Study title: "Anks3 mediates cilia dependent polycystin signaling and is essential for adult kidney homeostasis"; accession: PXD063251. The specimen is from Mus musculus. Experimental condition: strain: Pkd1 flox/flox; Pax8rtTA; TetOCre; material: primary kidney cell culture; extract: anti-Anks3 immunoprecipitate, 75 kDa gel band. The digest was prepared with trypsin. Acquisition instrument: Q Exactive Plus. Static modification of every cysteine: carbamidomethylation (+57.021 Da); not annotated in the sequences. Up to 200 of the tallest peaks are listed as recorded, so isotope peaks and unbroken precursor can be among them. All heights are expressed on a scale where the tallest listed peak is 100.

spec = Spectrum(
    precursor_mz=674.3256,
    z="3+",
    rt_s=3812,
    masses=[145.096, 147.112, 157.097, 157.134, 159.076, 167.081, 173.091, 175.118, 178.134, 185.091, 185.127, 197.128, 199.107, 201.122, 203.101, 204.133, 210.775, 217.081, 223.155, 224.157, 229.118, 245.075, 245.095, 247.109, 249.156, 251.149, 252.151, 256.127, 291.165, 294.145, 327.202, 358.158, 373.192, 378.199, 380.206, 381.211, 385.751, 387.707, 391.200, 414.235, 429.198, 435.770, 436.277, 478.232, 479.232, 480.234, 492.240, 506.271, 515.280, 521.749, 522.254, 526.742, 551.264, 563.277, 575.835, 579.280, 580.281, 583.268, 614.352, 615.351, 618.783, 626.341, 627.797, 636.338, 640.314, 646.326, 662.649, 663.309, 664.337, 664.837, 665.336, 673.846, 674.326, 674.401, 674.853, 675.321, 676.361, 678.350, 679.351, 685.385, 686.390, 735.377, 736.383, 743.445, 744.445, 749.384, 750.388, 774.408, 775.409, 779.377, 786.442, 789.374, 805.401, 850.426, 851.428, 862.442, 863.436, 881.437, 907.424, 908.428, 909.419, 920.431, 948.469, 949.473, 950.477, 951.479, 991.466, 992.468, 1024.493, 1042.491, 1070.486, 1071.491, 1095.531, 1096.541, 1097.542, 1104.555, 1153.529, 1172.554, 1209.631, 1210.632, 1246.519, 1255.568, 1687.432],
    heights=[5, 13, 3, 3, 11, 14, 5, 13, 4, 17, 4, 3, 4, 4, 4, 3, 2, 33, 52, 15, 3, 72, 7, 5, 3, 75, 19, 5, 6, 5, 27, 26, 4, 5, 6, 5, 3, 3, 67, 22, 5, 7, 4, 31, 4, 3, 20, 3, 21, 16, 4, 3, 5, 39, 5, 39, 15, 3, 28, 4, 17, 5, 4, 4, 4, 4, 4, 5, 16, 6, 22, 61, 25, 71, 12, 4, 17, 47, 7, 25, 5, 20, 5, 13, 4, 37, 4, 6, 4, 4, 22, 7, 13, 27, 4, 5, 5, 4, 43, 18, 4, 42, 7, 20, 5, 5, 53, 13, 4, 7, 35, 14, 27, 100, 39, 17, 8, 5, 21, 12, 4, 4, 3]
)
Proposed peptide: ASTGPHLAN[Deamidated]GYTTAVTSPM[Oxidation]K
Confidence: 0.85
Formula: C86H137N23O31S | Mass error: -1.1 ppm | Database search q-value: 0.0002 | Neutral mass: 2019.955 Da
Peak annotations:
147.112: y1+
159.076: b2+
256.127: internal-TGP
294.145: y2+
327.202: y3-CH4SO+
373.192: y3-H2O+
391.200: y3+
414.235: y4-CH4SO+
478.232: y4+
479.232: y4+ iso1
480.234: y4+ iso2
515.280: y5-CH4SO+
526.742: b11-H2O++
579.280: y5+
580.281: y5+ iso1
614.352: y6-CH4SO+
615.351: y6-CH4SO+ iso1
646.326: b7-H2O+
663.309: b14-H2O++
664.337: b7+
674.326: parent+++
678.350: y6+
679.351: y6+ iso1
685.385: y7-CH4SO+
686.390: y7-CH4SO+ iso1
735.377: b8+
736.383: b8+ iso1
749.384: y7+
750.388: y7+ iso1
850.426: y8+
851.428: y8+ iso1
907.424: b10+
908.428: b10+ iso1
1042.491: a11+
1070.486: b11+
1071.491: b11+ iso1
1096.541: y10-H2O+
1097.542: y10-H2O+ iso1
1153.529: b12-H2O+